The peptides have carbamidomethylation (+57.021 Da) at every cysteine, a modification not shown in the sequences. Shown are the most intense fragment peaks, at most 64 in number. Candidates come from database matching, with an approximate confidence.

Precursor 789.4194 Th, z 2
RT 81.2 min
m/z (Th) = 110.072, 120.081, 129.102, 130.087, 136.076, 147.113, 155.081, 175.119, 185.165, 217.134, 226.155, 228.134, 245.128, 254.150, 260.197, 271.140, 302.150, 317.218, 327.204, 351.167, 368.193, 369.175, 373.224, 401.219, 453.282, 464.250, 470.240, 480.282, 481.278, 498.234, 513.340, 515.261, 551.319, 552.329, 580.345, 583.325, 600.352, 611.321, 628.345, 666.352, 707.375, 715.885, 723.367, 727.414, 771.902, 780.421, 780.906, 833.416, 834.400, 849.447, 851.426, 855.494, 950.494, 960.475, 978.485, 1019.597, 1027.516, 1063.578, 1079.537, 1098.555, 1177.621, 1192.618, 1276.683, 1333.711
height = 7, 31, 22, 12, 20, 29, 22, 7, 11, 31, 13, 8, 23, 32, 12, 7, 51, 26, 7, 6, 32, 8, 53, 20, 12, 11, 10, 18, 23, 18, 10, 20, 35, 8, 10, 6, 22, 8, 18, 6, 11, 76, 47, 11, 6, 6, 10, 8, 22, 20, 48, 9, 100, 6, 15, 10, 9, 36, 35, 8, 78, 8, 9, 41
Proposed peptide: FPGVNIVQGDAYGLK, 99%
Modifications: none | Theoretical neutral mass: 1576.8249 Da | Precursor mass error: -0.4 ppm | Bond coverage: 14 of 14 | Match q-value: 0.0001 | Order taken from the database: none
Matched peaks: 120.081: F immonium, 129.102: y1-18, 130.087: y1-17, 136.076: Y immonium, 147.113: y1, 155.081: int(PG), 217.134: a2, 228.134: int(NI), 245.128: b2, 254.150: int(PGV), 260.197: y2, 271.140: int(GVN), 302.150: b3, 317.218: y3, 327.204: int(VNI), 368.193: int(PGVN), 373.224: a4, 401.219: b4, 480.282: y4, 481.278: int(PGVNI), 498.234: b5-17, 515.261: b5, 551.319: y5, 580.345: int(PGVNIV), 600.352: a6, 611.321: b6-17, 628.345: b6, 666.352: y6, 707.375: y14-17^2+, 715.885: y14^2+, 723.367: y7, 727.414: b7, 780.421: p-18^2+, 780.906: p-17^2+, 833.416: y8-18, 834.400: y8-17, 851.426: y8, 950.494: y9, 1027.516: b10, 1063.578: y10, 1098.555: b11, 1177.621: y11, 1276.683: y12, 1333.711: y13

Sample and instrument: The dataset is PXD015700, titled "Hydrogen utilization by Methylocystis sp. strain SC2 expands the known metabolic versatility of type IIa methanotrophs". The sample under study is from Methylocystis hydrogenophila. Sample details: strain: SC2; material: cells. Digestion: trypsin. Instrument for these spectra: Q Exactive.